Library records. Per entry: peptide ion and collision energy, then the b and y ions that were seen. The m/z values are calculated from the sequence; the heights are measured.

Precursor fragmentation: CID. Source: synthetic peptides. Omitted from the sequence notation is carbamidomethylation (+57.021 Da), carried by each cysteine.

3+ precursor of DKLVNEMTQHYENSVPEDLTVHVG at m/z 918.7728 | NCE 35
285.67=1 = b5²⁺;
312.17=5 = y3;
313.19=1 = y6²⁺;
350.19=1 = b6²⁺;
357.21=2 = b3;
370.70=1 = y7²⁺;
411.24=2 = y4;
435.22=1 = y8²⁺;
456.28=3 = b4;
466.23=1 = b8²⁺;
483.75=5 = y9²⁺;
512.28=2 = y5;
530.26=1 = b9²⁺;
533.28=1 = y10²⁺;
570.32=1 = b5;
598.79=5 = b10²⁺;
625.37=4 = y6;
680.32=6 = b11²⁺;
698.34=1 = y13²⁺;
699.37=2 = b6;
740.39=3 = y7;
744.84=13 = b12²⁺;
779.87=2 = y14²⁺;
801.86=11 = b13²⁺;
830.41=3 = b7;
845.38=19 = b14²⁺;
848.40=6 = y15²⁺;
869.44=4 = y8;
894.91=93 = b15²⁺;
912.43=1 = y16²⁺;
931.46=2 = b8;
943.44=1 = b16²⁺;
962.96=2 = y17²⁺;
966.49=100 = y9;
1007.96=2 = b17²⁺;
1028.48=3 = y18²⁺;
1059.51=3 = b9;
1065.48=12 = b18²⁺;
1065.56=12 = y10;
1093.00=2 = y19²⁺;
1122.02=4 = b19²⁺;
1150.02=14 = y20²⁺;
1152.59=5 = y11;
1172.54=4 = b20²⁺;
1196.57=3 = b10;
1199.55=13 = y21²⁺;
1222.08=15 = b21²⁺;
1256.09=13 = y22²⁺;
1266.63=5 = y12;
1290.61=3 = b22²⁺;
1359.64=2 = b11;
1395.68=3 = y13;
1488.68=1 = b12;
1558.74=1 = y14;
1602.72=1 = b13;
1689.75=1 = b14;
1695.80=1 = y15;
1788.82=2 = b15

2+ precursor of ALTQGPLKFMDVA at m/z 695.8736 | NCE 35
286.18=2 = b3;
304.15=1 = y3;
405.25=1 = b8²⁺;
412.22=1 = y7²⁺;
414.23=2 = b4;
435.19=2 = y4;
471.26=3 = b5;
489.26=1 = y9²⁺;
544.30=4 = b10²⁺;
553.29=3 = y10²⁺;
568.31=1 = b6;
582.26=6 = y5;
601.82=73 = b11²⁺;
603.81=9 = y11²⁺;
651.35=100 = b12²⁺;
660.36=3 = y12²⁺;
681.39=7 = b7;
710.35=5 = y6;
809.49=9 = b8;
823.44=1 = y7;
920.49=8 = y8;
956.56=5 = b9;
977.51=8 = y9;
1087.60=10 = b10;
1105.57=1 = y10;
1202.62=15 = b11;
1206.62=1 = y11;
1301.69=1 = b12;
1319.70=1 = y12

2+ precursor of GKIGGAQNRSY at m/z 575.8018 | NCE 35
186.12=24 = b2;
207.13=2 = b5²⁺;
242.65=3 = b6²⁺;
269.11=1 = y2;
299.21=40 = b3;
356.23=9 = b4;
398.19=3 = y7²⁺;
413.25=5 = b5;
425.21=3 = y3;
441.75=15 = b9²⁺;
483.24=24 = y9²⁺;
484.29=6 = b6;
485.26=34 = b10²⁺;
539.26=13 = y4;
547.29=9 = y10²⁺;
612.35=3 = b7;
667.32=21 = y5;
738.35=18 = y6;
795.37=32 = y7;
852.40=100 = y8;
965.48=59 = y9

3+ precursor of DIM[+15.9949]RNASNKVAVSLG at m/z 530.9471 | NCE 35
189.12=4 = y2;
229.12=1 = b2;
276.16=6 = y3;
323.65=1 = b5²⁺;
337.22=1 = y7²⁺;
359.17=5 = b6²⁺;
375.22=4 = y4;
376.15=2 = b3;
394.24=1 = y8²⁺;
402.69=5 = b7²⁺;
446.26=2 = y5;
473.27=3 = y10²⁺;
523.76=1 = b9²⁺;
530.29=1 = y11²⁺;
545.33=2 = y6;
573.29=4 = b10²⁺;
608.81=17 = b11²⁺;
646.30=1 = b5;
658.34=47 = b12²⁺;
673.42=2 = y7;
681.86=9 = y13²⁺;
701.86=100 = b13²⁺;
717.33=2 = b6;
738.40=1 = y14²⁺;
758.40=16 = b14²⁺;
787.47=3 = y8;
804.37=2 = b7;
874.50=1 = y9;
918.41=3 = b8;
945.54=1 = y10

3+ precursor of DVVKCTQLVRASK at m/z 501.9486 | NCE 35
147.11=1 = y1;
153.09=1 = y3²⁺;
215.10=13 = b2;
231.15=1 = y4²⁺;
234.14=1 = y2;
280.68=2 = y5²⁺;
301.65=1 = b5²⁺;
305.18=2 = y3;
314.17=2 = b3;
337.22=3 = y6²⁺;
352.18=1 = b6²⁺;
401.25=2 = y7²⁺;
416.21=2 = b7²⁺;
442.27=2 = b4;
451.77=7 = y8²⁺;
461.28=7 = y4;
472.75=5 = b8²⁺;
531.79=26 = y9²⁺;
560.35=14 = y5;
595.84=33 = y10²⁺;
600.33=4 = b10²⁺;
602.30=6 = b5;
635.85=3 = b11²⁺;
645.37=100 = y11²⁺;
673.44=14 = y6;
679.37=12 = b12²⁺;
694.91=3 = y12²⁺;
703.34=2 = b6;
801.49=2 = y7;
831.40=4 = b7;
902.54=1 = y8;
944.49=1 = b8;
1043.56=1 = b9;
1062.57=1 = y9

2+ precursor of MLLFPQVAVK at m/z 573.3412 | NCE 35
245.13=37 = b2;
246.18=4 = y2;
317.22=4 = y3;
321.20=3 = y6²⁺;
358.22=38 = b3;
394.74=1 = y7²⁺;
416.29=2 = y4;
451.28=6 = y8²⁺;
505.28=36 = b4;
507.82=5 = y9²⁺;
544.35=2 = y5;
602.34=1 = b5;
641.40=100 = y6;
730.40=1 = b6;
788.47=74 = y7;
829.46=4 = b7;
900.50=4 = b8;
901.55=94 = y8;
999.57=14 = b9;
1014.63=5 = y9

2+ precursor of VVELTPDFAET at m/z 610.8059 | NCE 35
199.14=5 = b2;
249.11=2 = y2;
320.15=2 = y3;
328.19=5 = b3;
441.27=13 = b4;
467.21=4 = y4;
582.24=100 = y5;
639.37=1 = b6;
679.29=72 = y6;
754.40=4 = b7;
780.34=16 = y7;
893.43=5 = y8;
901.47=5 = b8;
972.50=9 = b9;
1022.47=4 = y9;
1101.55=18 = b10;
1121.54=1 = y10

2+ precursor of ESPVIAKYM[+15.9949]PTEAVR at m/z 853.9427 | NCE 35
274.19=1 = y2;
314.13=1 = b3;
345.22=7 = y3;
363.21=1 = b7²⁺;
413.20=9 = b4;
474.27=1 = y4;
491.74=1 = y8²⁺;
518.26=1 = b9²⁺;
526.29=18 = b5;
555.78=6 = y9²⁺;
575.31=1 = y5;
591.30=7 = y10²⁺;
597.32=20 = b6;
617.31=1 = b11²⁺;
647.84=18 = y11²⁺;
672.37=50 = y6;
697.38=1 = y12²⁺;
717.35=1 = b13²⁺;
725.42=6 = b7;
745.91=84 = y13²⁺;
766.89=1 = b14²⁺;
789.42=35 = y14²⁺;
819.40=41 = y7;
888.48=15 = b8;
982.47=100 = y8;
1035.52=14 = b9;
1110.56=47 = y9;
1181.60=61 = y10;
1233.62=1 = b11;
1294.68=16 = y11;
1362.66=3 = b12;
1393.75=1 = y12;
1433.70=1 = b13;
1490.80=1 = y13;
1532.77=5 = b14;
1577.84=1 = y14

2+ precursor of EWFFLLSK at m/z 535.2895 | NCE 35
230.66=1 = y4²⁺;
234.14=56 = y2;
304.19=2 = y5²⁺;
316.13=6 = b2;
347.23=97 = y3;
377.73=18 = y6²⁺;
460.31=100 = y4;
463.20=7 = b3;
470.77=5 = y7²⁺;
607.38=64 = y5;
610.27=2 = b4;
723.35=2 = b5;
754.45=50 = y6;
836.43=3 = b6;
923.47=4 = b7;
940.53=4 = y7

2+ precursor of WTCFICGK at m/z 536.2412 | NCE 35
204.13=10 = y2;
239.13=1 = y4²⁺;
288.13=20 = b2;
364.16=38 = y3;
392.68=9 = y6²⁺;
448.16=7 = b3;
477.25=17 = y4;
595.23=5 = b4;
624.32=31 = y5;
708.32=10 = b5;
784.35=100 = y6;
868.35=4 = b6;
885.40=20 = y7;
925.37=2 = b7